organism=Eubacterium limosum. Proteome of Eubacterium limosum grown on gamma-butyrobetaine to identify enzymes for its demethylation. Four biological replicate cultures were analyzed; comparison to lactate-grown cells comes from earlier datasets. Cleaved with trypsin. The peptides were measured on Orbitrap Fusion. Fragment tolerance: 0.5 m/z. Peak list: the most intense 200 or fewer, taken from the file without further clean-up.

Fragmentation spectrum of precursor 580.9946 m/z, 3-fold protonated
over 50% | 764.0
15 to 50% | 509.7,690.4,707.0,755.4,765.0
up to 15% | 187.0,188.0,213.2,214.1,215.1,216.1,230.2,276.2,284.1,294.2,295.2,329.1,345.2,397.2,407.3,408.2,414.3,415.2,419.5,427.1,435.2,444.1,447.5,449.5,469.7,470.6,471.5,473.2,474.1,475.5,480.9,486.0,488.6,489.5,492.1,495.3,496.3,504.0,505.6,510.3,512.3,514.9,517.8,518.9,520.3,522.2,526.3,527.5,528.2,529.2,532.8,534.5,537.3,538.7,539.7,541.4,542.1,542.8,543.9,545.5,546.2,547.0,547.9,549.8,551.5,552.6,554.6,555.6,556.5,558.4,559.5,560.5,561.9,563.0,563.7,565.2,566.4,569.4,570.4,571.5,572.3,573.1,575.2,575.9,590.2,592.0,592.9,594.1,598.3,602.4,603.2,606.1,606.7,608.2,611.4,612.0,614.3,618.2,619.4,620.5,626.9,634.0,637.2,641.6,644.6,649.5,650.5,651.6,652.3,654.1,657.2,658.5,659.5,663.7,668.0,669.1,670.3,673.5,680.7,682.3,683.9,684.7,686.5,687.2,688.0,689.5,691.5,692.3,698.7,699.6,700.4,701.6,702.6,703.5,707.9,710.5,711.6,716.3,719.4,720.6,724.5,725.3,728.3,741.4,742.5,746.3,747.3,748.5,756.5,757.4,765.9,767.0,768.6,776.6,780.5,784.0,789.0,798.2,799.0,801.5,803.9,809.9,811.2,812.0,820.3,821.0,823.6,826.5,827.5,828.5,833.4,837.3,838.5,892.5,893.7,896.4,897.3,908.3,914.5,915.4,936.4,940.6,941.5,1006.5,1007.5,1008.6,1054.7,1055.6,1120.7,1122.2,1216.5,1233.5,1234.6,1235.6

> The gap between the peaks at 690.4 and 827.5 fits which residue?
A residue mass of 137.1, that of histidine (H), matches the observed gap of 137.1.

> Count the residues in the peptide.
It has 15 residues.

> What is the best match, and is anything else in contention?
TLNDDKNIHAVLIFK
Confidence in the match: 0.99

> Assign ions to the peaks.
  294.2 y2
  520.3 y4
  619.4 y5
  690.4 y6
  827.5 y7
  414.3 y7 2+
  592.0 y10 2+
  649.5 y11 2+
  707.0 y12 2+
  764.0 y13 2+
  509.7 y13 3+
  215.1 b2
  444.1 b4
  801.5 b7
  914.5 b8
  526.3 b9 2+
  561.9 b10 2+
  668.0 b12 2+
  724.5 b13 2+
  798.2 b14 2+
  187.0 a2
  575.2 p-H2O 3+
  620.5 y5 isotope
  691.5 y6 isotope
  828.5 y7 isotope

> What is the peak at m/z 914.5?
Identity of m/z 914.5: b8 - the first 8 residues (TLNDDKNI), charge 1+.

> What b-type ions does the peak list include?
b2, b4, b7, b8, b9, b10, b12, b13 and b14.

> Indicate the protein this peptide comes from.
Bifunctional protein FolD (folD, A0AAC9QSF5), residues 84 to 98.